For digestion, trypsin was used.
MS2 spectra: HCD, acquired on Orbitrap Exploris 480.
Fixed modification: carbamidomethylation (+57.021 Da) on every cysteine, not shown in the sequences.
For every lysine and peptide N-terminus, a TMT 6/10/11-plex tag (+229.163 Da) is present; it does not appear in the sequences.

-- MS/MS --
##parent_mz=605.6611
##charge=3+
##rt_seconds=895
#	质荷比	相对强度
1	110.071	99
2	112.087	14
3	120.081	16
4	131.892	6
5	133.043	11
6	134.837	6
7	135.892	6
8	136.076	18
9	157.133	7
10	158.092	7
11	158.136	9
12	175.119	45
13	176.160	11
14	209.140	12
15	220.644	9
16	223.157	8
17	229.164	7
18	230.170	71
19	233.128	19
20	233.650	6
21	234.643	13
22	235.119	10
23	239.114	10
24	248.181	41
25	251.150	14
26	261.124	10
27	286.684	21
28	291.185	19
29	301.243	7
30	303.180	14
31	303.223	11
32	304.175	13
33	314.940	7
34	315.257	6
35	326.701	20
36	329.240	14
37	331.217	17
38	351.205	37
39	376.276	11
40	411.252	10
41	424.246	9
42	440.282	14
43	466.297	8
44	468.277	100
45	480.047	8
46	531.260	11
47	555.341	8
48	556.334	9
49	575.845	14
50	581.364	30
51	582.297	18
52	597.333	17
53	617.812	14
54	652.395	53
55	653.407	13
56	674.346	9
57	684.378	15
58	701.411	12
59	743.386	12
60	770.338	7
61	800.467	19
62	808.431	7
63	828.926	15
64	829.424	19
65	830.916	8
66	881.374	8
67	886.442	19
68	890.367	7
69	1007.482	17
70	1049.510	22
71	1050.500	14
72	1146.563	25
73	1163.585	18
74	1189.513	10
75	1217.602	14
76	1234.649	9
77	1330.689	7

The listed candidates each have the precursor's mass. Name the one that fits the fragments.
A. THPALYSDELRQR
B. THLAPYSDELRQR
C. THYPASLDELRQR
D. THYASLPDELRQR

Option B. Matched ions (b and y): 9 for A, 16 for B, 9 for C and 9 for D.

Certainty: 99%
Annotation: {"imm H": 110.071, "imm R-NH3": 112.087, "imm Y": 136.076, "y1-NH3": 158.092, "y1": 175.119, "int HL-CO": 223.157, "cleaved tag": 230.170, "int PY-CO": 233.128, "b2 2+": 234.643, "int HL": 251.150, "int PY": 261.124, "y4 2+": 286.684, "b3 2+": 291.185, "y2": 303.180, "a1": 303.223, "b4 2+": 326.701, "b1": 331.217, "y5 2+": 351.205, "a2": 440.282, "b2": 468.277, "y4-NH3": 555.341, "b3": 581.364, "y9 2+": 582.297, "y10 2+": 617.812, "b4": 652.395, "y11 2+": 674.346, "y5-NH3": 684.378, "y5": 701.411, "y7-NH3": 886.442, "y8-NH3": 1049.510, "y9-NH3": 1146.563, "y9": 1163.585, "y10-NH3": 1217.602, "y11-NH3": 1330.689}